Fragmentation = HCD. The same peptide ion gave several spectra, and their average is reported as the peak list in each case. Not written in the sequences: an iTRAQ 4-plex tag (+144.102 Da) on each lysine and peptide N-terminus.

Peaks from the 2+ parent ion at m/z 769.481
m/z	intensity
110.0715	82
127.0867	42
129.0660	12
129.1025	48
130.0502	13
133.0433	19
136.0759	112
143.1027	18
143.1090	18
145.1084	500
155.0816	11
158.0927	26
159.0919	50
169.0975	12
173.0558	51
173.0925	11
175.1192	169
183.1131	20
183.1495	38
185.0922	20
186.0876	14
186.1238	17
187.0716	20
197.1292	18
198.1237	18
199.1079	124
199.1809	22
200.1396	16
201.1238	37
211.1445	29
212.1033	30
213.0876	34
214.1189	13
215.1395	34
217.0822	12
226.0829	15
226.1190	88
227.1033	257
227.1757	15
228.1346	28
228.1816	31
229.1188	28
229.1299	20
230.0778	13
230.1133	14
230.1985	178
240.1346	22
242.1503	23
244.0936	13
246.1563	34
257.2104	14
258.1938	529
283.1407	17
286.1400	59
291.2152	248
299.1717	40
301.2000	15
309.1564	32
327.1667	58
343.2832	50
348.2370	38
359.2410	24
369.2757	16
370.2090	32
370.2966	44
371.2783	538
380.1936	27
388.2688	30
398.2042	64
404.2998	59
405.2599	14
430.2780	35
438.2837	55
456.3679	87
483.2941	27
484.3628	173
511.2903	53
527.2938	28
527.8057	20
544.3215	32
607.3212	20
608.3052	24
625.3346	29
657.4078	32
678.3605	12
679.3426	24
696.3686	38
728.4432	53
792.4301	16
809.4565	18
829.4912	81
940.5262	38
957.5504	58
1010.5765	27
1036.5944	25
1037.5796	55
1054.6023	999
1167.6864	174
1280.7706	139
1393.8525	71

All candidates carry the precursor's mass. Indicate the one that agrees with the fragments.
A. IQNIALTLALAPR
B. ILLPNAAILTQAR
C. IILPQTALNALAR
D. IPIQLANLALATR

C fits best. How many b and y ions does each candidate match? 3 for A, 10 for B, 16 for C and 4 for D.

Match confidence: very high, 99%
Ions assigned: 1054.6023: y10, 371.2783: b2, 258.1938: b1, 145.1084: intact tag, 230.1985: a1, 1167.6864: y11, 484.3628: b3, 175.1192: y1, 1280.7706: y12, 226.1190: int PQ, 456.3679: a3, 829.4912: y8, 398.2042: int PQTA, 327.1667: int PQT, 957.5504: y9, 1037.5796: y10-NH3, 728.4432: y7, 511.2903: int PQTAL, 343.2832: a2, 299.1717: int ALN, 940.5262: y9-NH3, 183.1495: int LP-CO, 430.2780: y4, 246.1563: y2, 544.3215: y5, 370.2090: int ALNA, 657.4078: y6, 309.1564: int PQT-H2O, 212.1033: int QT-H2O, 211.1445: int LP, 625.3346: int PQTALN, 527.2938: y5-NH3, 228.1346: int LN, 158.0927: y1-NH3, 1036.5944: y10-H2O, 359.2410: y3, 199.1809: int IL-CO, 527.8057: y10++, 229.1299: y2-NH3, 198.1237: int PQ-CO, 200.1396: int LN-CO, 227.1757: int IL, 186.0876: int NA, 230.1133: int QT, 173.0925: int TA, 155.0816: int TA-H2O